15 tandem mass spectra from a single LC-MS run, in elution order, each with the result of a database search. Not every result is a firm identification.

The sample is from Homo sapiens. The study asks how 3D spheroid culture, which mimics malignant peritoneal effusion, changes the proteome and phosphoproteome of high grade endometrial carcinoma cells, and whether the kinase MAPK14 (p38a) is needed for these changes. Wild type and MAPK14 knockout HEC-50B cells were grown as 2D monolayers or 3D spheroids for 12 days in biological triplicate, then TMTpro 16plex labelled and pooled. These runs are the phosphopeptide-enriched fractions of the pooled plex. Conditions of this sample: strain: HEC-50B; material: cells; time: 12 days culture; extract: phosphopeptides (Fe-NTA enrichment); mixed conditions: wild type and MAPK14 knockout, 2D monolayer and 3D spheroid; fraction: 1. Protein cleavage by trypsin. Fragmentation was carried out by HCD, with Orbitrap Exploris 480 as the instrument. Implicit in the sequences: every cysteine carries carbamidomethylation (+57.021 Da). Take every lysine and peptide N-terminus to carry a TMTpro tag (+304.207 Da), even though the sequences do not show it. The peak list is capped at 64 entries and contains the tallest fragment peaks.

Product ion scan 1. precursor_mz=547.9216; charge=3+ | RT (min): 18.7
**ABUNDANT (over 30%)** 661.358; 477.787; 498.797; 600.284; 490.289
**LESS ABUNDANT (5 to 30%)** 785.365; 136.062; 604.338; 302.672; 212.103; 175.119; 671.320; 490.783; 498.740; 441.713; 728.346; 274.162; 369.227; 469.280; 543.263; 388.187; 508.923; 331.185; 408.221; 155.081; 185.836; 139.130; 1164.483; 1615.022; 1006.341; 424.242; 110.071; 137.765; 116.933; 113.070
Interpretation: GGAGGGPGGAGGGS[Phospho]GQR isolated at M+1 (prob. 99%)
Formula: C55[13C]7H103N22[15N]2O26P; Monoisotopic mass: 1639.7389 Da; Explained intensity: 53%; Precursor neutral mass: 1640.743 Da (M+1 peak); Residues whose order the peaks leave open: G1-A3, P7-Q16
Matched peaks: int(GP) at 155.08, y(1) at 175.12, int(GGP) at 212.10, y(11)-H3PO4++ at 441.71, b(3) at 490.29, y(13)-H3PO4++ at 498.74, y(6)-H3PO4 at 543.26, y(7)-H3PO4 at 600.28, b(5) at 604.34, b(6) at 661.36, y(8)-H3PO4 at 671.32, y(9)-H3PO4 at 728.35, y(10)-H3PO4 at 785.37

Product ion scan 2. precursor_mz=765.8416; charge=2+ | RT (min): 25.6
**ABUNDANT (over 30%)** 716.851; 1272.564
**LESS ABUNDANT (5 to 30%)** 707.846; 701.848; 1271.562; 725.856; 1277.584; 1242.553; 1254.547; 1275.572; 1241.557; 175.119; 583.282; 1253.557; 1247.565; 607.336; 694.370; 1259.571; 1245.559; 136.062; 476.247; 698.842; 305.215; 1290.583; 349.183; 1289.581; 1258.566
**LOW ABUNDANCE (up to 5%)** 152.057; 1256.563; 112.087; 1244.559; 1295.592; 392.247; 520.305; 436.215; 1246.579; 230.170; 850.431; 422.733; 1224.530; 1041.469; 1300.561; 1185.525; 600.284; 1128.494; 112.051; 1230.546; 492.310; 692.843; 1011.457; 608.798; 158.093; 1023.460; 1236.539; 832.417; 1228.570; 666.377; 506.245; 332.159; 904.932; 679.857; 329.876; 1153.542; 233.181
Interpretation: SGASSSS[Phospho]FSSSR (prob. 50%) or SGASSS[Phospho]SFSSSR (prob. 40%)
Precursor neutral mass: 1529.669 Da
Matched peaks (first sequence): R-NH3 immonium at 112.09, y(1)-NH3 at 158.09, y(1) at 175.12, cleaved tag at 305.22, y(3)-NH3 at 332.16, y(3) at 349.18, b(1) at 392.25, y(4) at 436.22, a(3) at 492.31, b(3) at 520.31, y(5) at 583.28, b(4) at 607.34, a(5) at 666.38, b(5) at 694.37, precursor-H3PO4++ at 716.85

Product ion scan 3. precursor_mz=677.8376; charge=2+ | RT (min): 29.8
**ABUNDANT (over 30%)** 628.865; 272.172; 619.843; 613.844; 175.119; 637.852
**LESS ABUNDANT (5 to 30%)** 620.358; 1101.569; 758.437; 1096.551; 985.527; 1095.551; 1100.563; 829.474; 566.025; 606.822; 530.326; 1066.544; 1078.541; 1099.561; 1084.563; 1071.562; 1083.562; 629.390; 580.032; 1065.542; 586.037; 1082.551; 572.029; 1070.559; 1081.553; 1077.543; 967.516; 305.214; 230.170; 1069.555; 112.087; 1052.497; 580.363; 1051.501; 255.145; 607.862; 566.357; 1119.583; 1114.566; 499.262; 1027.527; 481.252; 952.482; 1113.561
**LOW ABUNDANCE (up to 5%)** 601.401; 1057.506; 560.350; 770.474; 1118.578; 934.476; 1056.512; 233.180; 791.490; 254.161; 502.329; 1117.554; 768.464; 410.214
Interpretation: PQVEASS[Phospho]PR (prob. 95%)
Formula: C48[13C]7H93N14[15N]2O21P; Monoisotopic mass: 1353.6614 Da; Explained intensity: 26%; Precursor neutral mass: 1353.661 Da; Residues whose order the peaks leave open: P1-Q2, S6-S7
Matched peaks: R-NH3 immonium at 112.09, y(1) at 175.12, y(2)-H2O at 254.16, y(2)-NH3 at 255.15, y(2) at 272.17, cleaved tag at 305.21, y(5)-H3PO4 at 499.26, a(2) at 502.33, b(2) at 530.33, a(3) at 601.40, b(3) at 629.39, b(4) at 758.44, b(5) at 829.47, b(7)-H3PO4 at 985.53

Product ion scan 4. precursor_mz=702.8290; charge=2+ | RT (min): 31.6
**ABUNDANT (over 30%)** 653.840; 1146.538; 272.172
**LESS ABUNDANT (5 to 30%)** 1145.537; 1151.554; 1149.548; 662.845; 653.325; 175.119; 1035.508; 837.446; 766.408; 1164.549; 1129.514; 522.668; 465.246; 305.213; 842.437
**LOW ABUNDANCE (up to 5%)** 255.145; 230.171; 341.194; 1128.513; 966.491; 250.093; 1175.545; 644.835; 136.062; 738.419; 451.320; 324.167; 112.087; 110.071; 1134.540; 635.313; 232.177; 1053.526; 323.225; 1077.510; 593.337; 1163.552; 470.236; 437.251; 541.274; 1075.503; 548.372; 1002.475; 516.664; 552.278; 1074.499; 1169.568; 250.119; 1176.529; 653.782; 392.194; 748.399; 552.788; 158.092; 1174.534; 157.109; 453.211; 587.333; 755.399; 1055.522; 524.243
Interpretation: CSTLAES[Phospho]PR (prob. 99%)
Formula: C48[13C]7H95N14[15N]2O22PS; Monoisotopic mass: 1403.6441 Da; Explained intensity: 53%; Precursor neutral mass: 1403.643 Da; Residues whose order the peaks leave open: none
Matched peaks: R-NH3 immonium at 112.09, y(1)-H2O at 157.11, y(1)-NH3 at 158.09, y(1) at 175.12, y(2)-NH3 at 255.15, y(2) at 272.17, cleaved tag at 305.21, y(3)-H3PO4 at 341.19, a(1) at 437.25, b(1) at 465.25, y(4)-H3PO4 at 470.24, y(5)-H3PO4 at 541.27, b(2) at 552.28, b(3)-H2O at 635.31, b(3) at 653.33, precursor-H3PO4++ at 653.84, a(4) at 738.42, b(4)-H2O at 748.40, y(7)-H3PO4 at 755.40, b(4) at 766.41, b(5) at 837.45, y(8)-H3PO4 at 842.44, b(6) at 966.49, b(7)-H3PO4 at 1035.51

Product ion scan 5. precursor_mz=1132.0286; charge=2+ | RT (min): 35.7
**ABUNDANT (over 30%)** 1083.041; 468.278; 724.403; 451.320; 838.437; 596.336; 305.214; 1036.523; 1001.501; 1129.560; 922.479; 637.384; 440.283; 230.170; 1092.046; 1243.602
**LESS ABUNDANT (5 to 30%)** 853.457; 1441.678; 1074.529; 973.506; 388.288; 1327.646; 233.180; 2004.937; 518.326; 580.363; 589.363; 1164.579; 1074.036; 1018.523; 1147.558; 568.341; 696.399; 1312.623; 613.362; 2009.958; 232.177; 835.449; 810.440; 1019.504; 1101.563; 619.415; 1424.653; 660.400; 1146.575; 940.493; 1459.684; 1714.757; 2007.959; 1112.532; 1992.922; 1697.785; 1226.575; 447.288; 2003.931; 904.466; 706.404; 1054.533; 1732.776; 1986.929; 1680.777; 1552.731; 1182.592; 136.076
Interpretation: YQQNYQNS[Phospho]ESGEK (prob. 50%) or YQQNYQNSES[Phospho]GEK (prob. 50%)
Precursor neutral mass: 2262.043 Da
Matched peaks (first sequence): Y immonium at 136.08, cleaved tag at 305.21, a(1) at 440.28, y(1) at 451.32, b(1) at 468.28, a(2) at 568.34, y(2) at 580.36, b(2) at 596.34, y(3) at 637.38, a(3) at 696.40, y(4)-H2O at 706.40, a(4) at 810.44, y(5)-H2O at 835.45, b(4) at 838.44, y(5) at 853.46, y(6)-H3PO4 at 922.48, a(5) at 973.51, b(5) at 1001.50, y(7)-H3PO4 at 1036.52, precursor-H3PO4++ at 1083.04, a(6) at 1101.56, b(6)-NH3 at 1112.53, b(6) at 1129.56, y(8)-H3PO4 at 1164.58, b(7)-NH3 at 1226.58, b(7) at 1243.60, b(8)-H3PO4 at 1312.62, y(9)-H3PO4 at 1327.65, b(9)-H3PO4 at 1441.68, b(12)-H3PO4 at 1714.76

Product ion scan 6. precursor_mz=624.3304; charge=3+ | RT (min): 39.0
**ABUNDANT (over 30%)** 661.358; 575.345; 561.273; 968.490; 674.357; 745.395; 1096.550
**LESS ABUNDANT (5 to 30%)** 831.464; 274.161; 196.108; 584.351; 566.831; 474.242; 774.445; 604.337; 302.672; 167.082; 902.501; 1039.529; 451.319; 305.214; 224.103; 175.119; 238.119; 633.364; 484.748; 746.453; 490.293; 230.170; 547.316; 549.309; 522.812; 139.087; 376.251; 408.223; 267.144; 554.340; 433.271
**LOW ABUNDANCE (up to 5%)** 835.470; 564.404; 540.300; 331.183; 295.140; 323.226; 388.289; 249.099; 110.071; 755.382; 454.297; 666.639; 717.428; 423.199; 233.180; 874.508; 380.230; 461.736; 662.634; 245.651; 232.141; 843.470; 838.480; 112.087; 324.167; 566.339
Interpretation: no peptide assigned
Precursor neutral mass: 1869.969 Da

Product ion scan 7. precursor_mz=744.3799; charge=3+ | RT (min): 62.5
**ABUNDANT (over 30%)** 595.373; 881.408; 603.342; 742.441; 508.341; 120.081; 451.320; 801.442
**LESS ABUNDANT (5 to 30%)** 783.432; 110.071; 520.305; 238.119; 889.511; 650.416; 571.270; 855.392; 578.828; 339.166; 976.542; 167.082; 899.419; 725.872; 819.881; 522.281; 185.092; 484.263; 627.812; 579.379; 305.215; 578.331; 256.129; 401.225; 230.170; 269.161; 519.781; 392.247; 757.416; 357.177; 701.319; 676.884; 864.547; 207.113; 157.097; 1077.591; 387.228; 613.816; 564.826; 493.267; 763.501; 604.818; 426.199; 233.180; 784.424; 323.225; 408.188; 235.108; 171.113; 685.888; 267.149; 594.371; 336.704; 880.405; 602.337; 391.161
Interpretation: SQT[Phospho]PTPSATSFFSGK (prob. 99%)
Formula: C84[13C]14H154N19[15N]4O33P; Monoisotopic mass: 2230.1168 Da; Explained intensity: 63%; Precursor neutral mass: 2230.118 Da; Residues whose order the peaks leave open: P4-T5, P6-A8
Matched peaks: F immonium at 120.08, int(PS-CO) at 157.10, int(PS-H2O) at 167.08, int(PS) at 185.09, int(SF-CO) at 207.11, int(SF) at 235.11, int(PSA-H2O) at 238.12, int(PSA) at 256.13, cleaved tag at 305.22, int(TPSA) at 357.18, b(1) at 392.25, y(1) at 451.32, y(2) at 508.34, b(2) at 520.31, y(3) at 595.37, b(3)-H3PO4 at 603.34, b(3) at 701.32, y(4) at 742.44, b(5)-H3PO4 at 801.44, b(5)-H2O at 881.41, y(5) at 889.51, b(5) at 899.42, y(6) at 976.54, y(7) at 1077.59

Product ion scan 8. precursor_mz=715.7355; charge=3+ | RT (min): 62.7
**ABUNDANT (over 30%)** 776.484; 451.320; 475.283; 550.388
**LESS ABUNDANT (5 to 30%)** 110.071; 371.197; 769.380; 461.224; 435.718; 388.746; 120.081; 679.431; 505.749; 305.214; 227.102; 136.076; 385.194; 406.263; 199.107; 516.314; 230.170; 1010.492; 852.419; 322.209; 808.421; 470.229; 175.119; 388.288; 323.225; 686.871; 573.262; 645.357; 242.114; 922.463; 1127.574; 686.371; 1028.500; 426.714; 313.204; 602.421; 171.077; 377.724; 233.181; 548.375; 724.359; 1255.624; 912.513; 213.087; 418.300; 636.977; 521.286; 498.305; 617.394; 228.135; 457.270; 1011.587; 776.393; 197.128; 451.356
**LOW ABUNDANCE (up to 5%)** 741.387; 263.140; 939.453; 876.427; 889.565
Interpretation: ST[Phospho]PVTSAVQIPEVK isolated at M+1 (prob. 75%) or S[Phospho]TPVTSAVQIPEVK isolated at M+1 (prob. 25%)
Precursor neutral mass: 2144.185 Da (M+1 peak)
Matched peaks (first sequence): int(PV) at 197.13, int(PE-CO) at 199.11, int(PE) at 227.10, int(VQ) at 228.14, cleaved tag at 305.21, y(4)++ at 388.75, y(1) at 451.32, b(2)-H3PO4 at 475.28, y(2) at 550.39, b(2) at 573.26, y(3) at 679.43, a(4) at 741.39, b(4) at 769.38, y(4) at 776.48, b(5)-H2O at 852.42, y(5) at 889.57, b(6)-H2O at 939.45, b(7)-H2O at 1010.49, b(7) at 1028.50, b(8) at 1127.57, b(9) at 1255.62

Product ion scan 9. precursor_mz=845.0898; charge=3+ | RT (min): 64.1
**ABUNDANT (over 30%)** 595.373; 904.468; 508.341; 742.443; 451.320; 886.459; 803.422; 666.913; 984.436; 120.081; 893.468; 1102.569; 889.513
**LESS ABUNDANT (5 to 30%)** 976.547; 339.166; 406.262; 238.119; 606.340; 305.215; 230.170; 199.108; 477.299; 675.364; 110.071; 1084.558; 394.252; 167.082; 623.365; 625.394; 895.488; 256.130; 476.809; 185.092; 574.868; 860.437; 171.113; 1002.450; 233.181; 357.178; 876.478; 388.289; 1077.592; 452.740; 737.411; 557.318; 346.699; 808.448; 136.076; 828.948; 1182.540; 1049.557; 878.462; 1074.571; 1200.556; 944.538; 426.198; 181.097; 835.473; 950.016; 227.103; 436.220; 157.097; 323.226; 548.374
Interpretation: TAES[Phospho]QTPTPSATSFFSGK isolated at M+1 (prob. 98%)
Formula: C96[13C]14H173N22[15N]4O39P; Monoisotopic mass: 2531.2442 Da; Explained intensity: 63%; Precursor neutral mass: 2532.248 Da (M+1 peak); Residues whose order the peaks leave open: S4-T6, P7-T8, P9-A11
Matched peaks: F immonium at 120.08, int(PS-CO) at 157.10, int(PS-H2O) at 167.08, int(TP-CO) at 171.11, int(TP-H2O) at 181.10, int(PS) at 185.09, int(TP) at 199.11, int(PSA-H2O) at 238.12, int(PSA) at 256.13, cleaved tag at 305.22, int(TPSA) at 357.18, b(1) at 406.26, y(1) at 451.32, b(2) at 477.30, y(2) at 508.34, y(3) at 595.37, b(3) at 606.34, b(4)-H3PO4 at 675.36, y(4) at 742.44, b(5)-H3PO4 at 803.42, y(5) at 889.51, b(6)-H3PO4 at 904.47, y(6) at 976.55, b(6)-H2O at 984.44, b(6) at 1002.45, y(7) at 1077.59, b(8)-H3PO4 at 1102.57, b(8)-H2O at 1182.54, b(8) at 1200.56

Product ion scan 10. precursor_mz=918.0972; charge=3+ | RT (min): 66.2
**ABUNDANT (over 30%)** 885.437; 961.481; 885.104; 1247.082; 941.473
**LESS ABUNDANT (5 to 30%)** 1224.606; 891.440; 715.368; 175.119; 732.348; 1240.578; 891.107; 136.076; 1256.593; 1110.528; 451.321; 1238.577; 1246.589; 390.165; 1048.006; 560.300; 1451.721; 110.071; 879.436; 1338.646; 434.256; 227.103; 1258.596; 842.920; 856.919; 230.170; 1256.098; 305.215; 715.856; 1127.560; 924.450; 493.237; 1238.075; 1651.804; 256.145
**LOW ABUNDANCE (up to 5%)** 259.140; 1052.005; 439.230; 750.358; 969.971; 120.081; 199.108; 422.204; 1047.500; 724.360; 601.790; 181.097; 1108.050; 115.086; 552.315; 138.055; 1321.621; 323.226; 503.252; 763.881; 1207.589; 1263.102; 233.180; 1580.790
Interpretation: EGS[Phospho]GDGGRAELNPWPEYIYTR isolated at M+1 (prob. 99%)
Formula: C112[13C]7H177N30[15N]2O41P; Monoisotopic mass: 2750.2662 Da; Explained intensity: 68%; Precursor neutral mass: 2751.270 Da (M+1 peak); Residues whose order the peaks leave open: G2-S3, G4-D5, G6-R8, P15-E16
Matched peaks: Y immonium at 136.08, y(1) at 175.12, int(PE-CO) at 199.11, int(PE) at 227.10, y(2)-NH3 at 259.14, cleaved tag at 305.22, int(PEY) at 390.17, y(3)-NH3 at 422.20, b(1) at 434.26, y(3) at 439.23, int(PEYI) at 503.25, y(4) at 552.32, b(3)-H3PO4 at 560.30, b(10)-H3PO4++ at 601.79, y(5) at 715.37, b(5)-H3PO4 at 732.35, b(13)-H3PO4++ at 763.88, b(14)-H3PO4++ at 856.92, precursor-H3PO4+++ at 885.10, precursor-H3PO4+++ iso1 at 885.44, y(7)-NH3 at 924.45, y(7) at 941.47, y(16)++ at 961.48, b(16)-H3PO4++ at 969.97, y(18)++ at 1047.50, y(18)++ iso1 at 1048.01, b(18)-H3PO4++ at 1108.05, y(8)-NH3 at 1110.53, y(8) at 1127.56, y(9)-NH3 at 1207.59, y(9) at 1224.61, b(19)++ at 1238.58, y(10)-NH3 at 1321.62, y(10) at 1338.65, y(11) at 1451.72, y(12) at 1580.79, y(13) at 1651.80

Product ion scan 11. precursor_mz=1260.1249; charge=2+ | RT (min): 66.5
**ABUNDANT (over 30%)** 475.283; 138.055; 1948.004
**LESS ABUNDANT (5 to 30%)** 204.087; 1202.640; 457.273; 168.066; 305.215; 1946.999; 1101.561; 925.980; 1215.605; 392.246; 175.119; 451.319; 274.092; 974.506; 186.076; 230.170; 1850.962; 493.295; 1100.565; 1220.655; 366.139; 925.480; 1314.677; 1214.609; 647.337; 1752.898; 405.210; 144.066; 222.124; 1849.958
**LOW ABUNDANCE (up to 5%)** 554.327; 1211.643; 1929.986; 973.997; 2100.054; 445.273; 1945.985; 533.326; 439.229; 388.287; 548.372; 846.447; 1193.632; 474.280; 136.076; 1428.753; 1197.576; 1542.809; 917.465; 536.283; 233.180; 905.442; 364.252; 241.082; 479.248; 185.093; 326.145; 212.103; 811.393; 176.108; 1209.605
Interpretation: ST[Phospho]PPPNN[Deamidated]LVNPVQELETER (prob. 30%) or ST[Phospho]PPPN[Deamidated]NLVNPVQELETER (prob. 30%) or ST[Phospho]PPPNNLVN[Deamidated]PVQELETER (prob. 20%) or ST[Phospho]PPPNNLVNPVQ[Deamidated]ELETER (prob. 5%)
Precursor neutral mass: 2518.235 Da
Matched peaks (first sequence): y(1) at 175.12, cleaved tag at 305.22, a(1) at 364.25, b(1) at 392.25, y(3) at 405.21, int(NPVQ) at 439.23, b(2)-H3PO4 at 475.28, y(5) at 647.34, y(16)++ at 925.48, y(16)++ iso1 at 925.98, y(17)++ at 974.00, y(17)++ iso1 at 974.51, y(9) at 1100.57, y(10)-NH3 at 1197.58, y(10) at 1214.61, y(15) at 1752.90, y(16) at 1849.96, y(16) iso1 at 1850.96, y(17)-NH3 at 1929.99, y(17) at 1947.00, y(17) iso1 at 1948.00

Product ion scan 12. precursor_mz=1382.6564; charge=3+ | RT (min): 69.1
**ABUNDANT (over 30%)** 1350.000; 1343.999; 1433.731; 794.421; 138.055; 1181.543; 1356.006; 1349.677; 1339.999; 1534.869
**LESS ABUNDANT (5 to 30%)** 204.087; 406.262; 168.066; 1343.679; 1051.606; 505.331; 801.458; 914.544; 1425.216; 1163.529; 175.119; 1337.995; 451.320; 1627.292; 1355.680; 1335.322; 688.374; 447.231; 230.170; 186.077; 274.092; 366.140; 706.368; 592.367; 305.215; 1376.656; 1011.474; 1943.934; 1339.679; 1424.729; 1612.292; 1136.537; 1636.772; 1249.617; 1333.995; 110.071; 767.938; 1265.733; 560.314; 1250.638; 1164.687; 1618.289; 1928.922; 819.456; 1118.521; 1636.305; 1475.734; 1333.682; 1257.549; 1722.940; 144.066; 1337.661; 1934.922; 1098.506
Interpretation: TVSSDGCST[Phospho]PSREEGGCSLASTPATTLHLLQLSGQR isolated at M+1 (prob. 95%)
Formula: C160[13C]7H280N49[15N]2O65PS2; Monoisotopic mass: 4143.9527 Da; Explained intensity: 52%; Precursor neutral mass: 4144.947 Da (M+1 peak); Residues whose order the peaks leave open: S4-D5, G6-C7, P10-A20, S21-T22, P23-T25, S33-Q35
Matched peaks: H immonium at 110.07, y(1) at 175.12, cleaved tag at 305.22, b(1) at 406.26, y(4) at 447.23, b(2) at 505.33, y(5) at 560.31, b(3) at 592.37, y(6) at 688.37, y(14)++ at 767.94, b(5) at 794.42, y(7) at 801.46, y(8) at 914.54, b(7) at 1011.47, y(9) at 1051.61, b(8) at 1098.51, y(10) at 1164.69, b(9)-H3PO4 at 1181.54, y(11) at 1265.73, precursor-H3PO4+++ at 1349.68, precursor-H3PO4+++ iso1 at 1350.00, precursor-NH3+++ at 1376.66, y(27)-H2O++ at 1424.73, y(27)-NH3++ at 1425.22, y(27)++ at 1433.73, y(14) at 1534.87, y(31)-H3PO4++ at 1627.29, y(16) at 1722.94

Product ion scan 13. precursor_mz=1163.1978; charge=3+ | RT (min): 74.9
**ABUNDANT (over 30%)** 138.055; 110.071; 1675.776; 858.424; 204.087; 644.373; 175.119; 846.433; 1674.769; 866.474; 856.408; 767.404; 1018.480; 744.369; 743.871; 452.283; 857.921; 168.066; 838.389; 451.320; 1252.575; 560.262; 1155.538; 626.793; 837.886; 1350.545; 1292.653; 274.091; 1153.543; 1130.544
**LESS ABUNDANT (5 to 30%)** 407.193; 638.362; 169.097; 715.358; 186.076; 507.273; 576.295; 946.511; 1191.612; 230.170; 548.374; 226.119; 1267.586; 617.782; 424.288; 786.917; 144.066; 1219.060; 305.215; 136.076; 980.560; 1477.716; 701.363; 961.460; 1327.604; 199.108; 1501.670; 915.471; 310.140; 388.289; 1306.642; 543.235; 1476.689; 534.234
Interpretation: FWEVIS[Phospho]DEHGIDPTGTYHGDSDLQLDR isolated at M+1 (prob. 99%)
Formula: C144[13C]7H222N37[15N]2O54P; Monoisotopic mass: 3485.5737 Da; Explained intensity: 52%; Precursor neutral mass: 3486.572 Da (M+1 peak); Residues whose order the peaks leave open: I5-D12, P13-Y17, S21-D22, L23-D26
Matched peaks: H immonium at 110.07, Y immonium at 136.08, y(1) at 175.12, int(PT) at 199.11, cleaved tag at 305.22, a(1) at 424.29, b(1) at 452.28, b(2) at 638.36, y(5) at 644.37, b(9)-H3PO4++ at 715.36, b(10)-H3PO4++ at 743.87, b(10)-H3PO4++ iso1 at 744.37, b(3) at 767.40, y(15)++ at 837.89, y(15)++ iso1 at 838.39, y(7) at 846.43, b(12)-H3PO4++ at 857.92, b(12)-H3PO4++ iso1 at 858.42, b(4) at 866.47, y(8) at 961.46, y(9) at 1018.48, y(10) at 1155.54, b(8)-H3PO4 at 1292.65, y(15) at 1674.77, y(15) iso1 at 1675.78

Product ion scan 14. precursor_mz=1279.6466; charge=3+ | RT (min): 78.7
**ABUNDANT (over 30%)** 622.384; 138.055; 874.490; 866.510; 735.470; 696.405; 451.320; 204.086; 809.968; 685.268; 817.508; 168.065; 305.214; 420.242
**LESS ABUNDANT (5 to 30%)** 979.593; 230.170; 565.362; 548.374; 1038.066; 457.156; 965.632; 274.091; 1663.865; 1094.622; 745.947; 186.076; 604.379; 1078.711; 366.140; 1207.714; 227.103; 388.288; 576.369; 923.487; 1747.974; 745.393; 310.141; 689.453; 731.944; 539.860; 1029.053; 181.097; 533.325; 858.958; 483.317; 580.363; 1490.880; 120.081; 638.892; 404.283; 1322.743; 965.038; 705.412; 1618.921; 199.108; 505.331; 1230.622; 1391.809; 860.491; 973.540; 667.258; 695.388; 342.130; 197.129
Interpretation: DLKIES[Phospho]DVQEPTEPEDDLDIMLGNK isolated at M+1 (prob. 99%)
Formula: C144[13C]21H271N32[15N]6O60PS; Monoisotopic mass: 3834.9308 Da; Explained intensity: 66%; Precursor neutral mass: 3835.918 Da (M+1 peak); Residues whose order the peaks leave open: S6-D7, V8-Q9, P11-E13, P14-D16
Matched peaks: int(PT-H2O) at 181.10, int(PT) at 199.11, int(EP) at 227.10, cleaved tag at 305.21, int(PED) at 342.13, b(1) at 420.24, y(1) at 451.32, int(PEDD) at 457.16, b(3)++ at 483.32, a(2) at 505.33, b(2) at 533.33, b(4)++ at 539.86, y(2) at 565.36, b(5)++ at 604.38, y(3) at 622.38, b(6)-H3PO4++ at 638.89, int(PEDDLD) at 685.27, b(7)-H3PO4++ at 696.41, y(4) at 735.47, b(7)++ at 745.39, b(9)-H3PO4++ at 809.97, b(9)++ at 858.96, y(5) at 866.51, b(10)-H3PO4++ at 874.49, b(10)++ at 923.49, b(3) at 965.63, b(12)-H3PO4++ at 973.54, y(6) at 979.59, b(13)-H3PO4++ at 1038.07, b(4) at 1078.71, y(7) at 1094.62, y(8) at 1207.71, y(9) at 1322.74, b(7)-H3PO4 at 1391.81, b(8)-H3PO4 at 1490.88, b(9)-H3PO4 at 1618.92, y(12) at 1663.87, b(10)-H3PO4 at 1747.97

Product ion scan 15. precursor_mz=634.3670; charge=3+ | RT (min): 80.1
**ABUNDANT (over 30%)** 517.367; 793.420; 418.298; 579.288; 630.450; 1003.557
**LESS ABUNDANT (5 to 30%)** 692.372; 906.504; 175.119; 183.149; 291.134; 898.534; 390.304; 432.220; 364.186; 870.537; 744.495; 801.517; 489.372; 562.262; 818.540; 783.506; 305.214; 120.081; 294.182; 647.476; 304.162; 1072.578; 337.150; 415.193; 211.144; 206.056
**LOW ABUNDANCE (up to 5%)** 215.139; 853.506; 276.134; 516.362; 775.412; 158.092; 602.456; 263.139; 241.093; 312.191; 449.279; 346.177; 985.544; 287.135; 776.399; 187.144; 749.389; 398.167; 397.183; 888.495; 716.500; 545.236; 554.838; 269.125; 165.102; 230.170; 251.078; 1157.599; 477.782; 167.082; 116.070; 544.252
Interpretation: LVINGN[Ammonia-loss]PITIFQER (prob. 90%)
Formula: C81[13C]7H142N20[15N]2O24; Monoisotopic mass: 1900.0743 Da; Explained intensity: 84%; Precursor neutral mass: 1900.079 Da; Residues whose order the peaks leave open: none
Matched peaks: F immonium at 120.08, y(1)-NH3 at 158.09, y(1) at 175.12, int(PI-CO) at 183.15, int(IT-CO) at 187.14, int(PI) at 211.14, int(IT) at 215.14, int(FQ) at 276.13, y(2)-NH3 at 287.14, int(PIT-H2O) at 294.18, y(2) at 304.16, cleaved tag at 305.21, int(PIT) at 312.19, a(1) at 390.30, y(3)-NH3 at 415.19, b(1) at 418.30, y(3) at 432.22, a(2) at 489.37, b(2) at 517.37, y(4)-NH3 at 562.26, y(4) at 579.29, a(3) at 602.46, b(3) at 630.45, y(5) at 692.37, a(4) at 716.50, b(4) at 744.50, y(6)-H2O at 775.41, y(6)-NH3 at 776.40, b(5)-H2O at 783.51, y(6) at 793.42, b(5) at 801.52, a(6) at 870.54, y(7)-H2O at 888.50, b(6) at 898.53, y(7) at 906.50, y(8)-H2O at 985.54, y(8) at 1003.56, y(10) at 1157.60